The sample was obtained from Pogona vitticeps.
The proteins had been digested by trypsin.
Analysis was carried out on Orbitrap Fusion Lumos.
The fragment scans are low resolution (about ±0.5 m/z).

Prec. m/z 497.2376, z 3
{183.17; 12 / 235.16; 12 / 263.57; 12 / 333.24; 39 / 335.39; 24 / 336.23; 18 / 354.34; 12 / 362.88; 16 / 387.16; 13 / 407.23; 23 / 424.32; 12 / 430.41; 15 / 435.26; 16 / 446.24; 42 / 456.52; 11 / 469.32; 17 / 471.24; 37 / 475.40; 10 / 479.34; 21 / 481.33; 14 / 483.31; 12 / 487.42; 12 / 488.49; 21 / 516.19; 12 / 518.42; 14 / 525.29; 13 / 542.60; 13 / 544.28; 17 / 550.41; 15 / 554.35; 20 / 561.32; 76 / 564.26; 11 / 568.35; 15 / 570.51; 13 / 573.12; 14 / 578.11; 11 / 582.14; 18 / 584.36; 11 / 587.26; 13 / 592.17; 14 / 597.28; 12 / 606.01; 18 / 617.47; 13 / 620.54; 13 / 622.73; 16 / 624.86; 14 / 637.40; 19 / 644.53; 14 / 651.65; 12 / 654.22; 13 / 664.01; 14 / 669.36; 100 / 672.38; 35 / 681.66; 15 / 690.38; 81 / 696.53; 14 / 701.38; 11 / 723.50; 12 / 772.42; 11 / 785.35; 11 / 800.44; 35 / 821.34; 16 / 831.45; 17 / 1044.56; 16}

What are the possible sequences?
  VVHAFDMEDLGEK - 99%

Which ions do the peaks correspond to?
  333.24 y3+
  335.39 b6++
  407.23 b4+
  446.24 y4+
  542.60 y9++
  544.28 y5-NH3+
  554.35 b5+
  561.32 y5+
  578.11 y10++
  669.36 b6+
  672.38 b12++
  690.38 y6+
  800.44 b7+
  821.34 y7+
  1044.56 b9+

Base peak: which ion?
m/z 669.36 represents b6+, namely the first 6 residues (VVHAFD), charge 1+.

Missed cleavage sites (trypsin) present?
No.

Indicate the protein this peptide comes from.
CDGSH iron-sulfur domain-containing protein 1 (CISD1, A0A6J0SYN8), residues 56 to 68.

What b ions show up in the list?
b4, b5, b6, b7, b9 and b12.